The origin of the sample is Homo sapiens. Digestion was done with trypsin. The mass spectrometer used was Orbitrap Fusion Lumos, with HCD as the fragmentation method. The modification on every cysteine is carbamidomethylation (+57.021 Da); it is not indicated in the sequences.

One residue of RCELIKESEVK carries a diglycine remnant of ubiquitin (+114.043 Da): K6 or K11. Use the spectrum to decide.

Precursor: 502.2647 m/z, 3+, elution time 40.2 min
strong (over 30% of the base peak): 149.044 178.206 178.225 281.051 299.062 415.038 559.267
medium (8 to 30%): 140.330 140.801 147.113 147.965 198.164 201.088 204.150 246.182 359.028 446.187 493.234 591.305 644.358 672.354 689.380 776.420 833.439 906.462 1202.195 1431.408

Site = K6; peptide = RCELIK[+114.0429]ESEVK. It is K6, and not K11, that fits y1 at 147.113, y2 at 246.182 and y5 at 591.305.

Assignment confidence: near certain, 99%
Fragment matches:
ion	m/z
y1 +K	147.113
y2 +V	246.182
y5 +ESE	591.305
y6 +K[+114.0429]	833.439
b3 +RCE	446.187
b4 +L	559.267
b5 +I	672.354
a5	644.358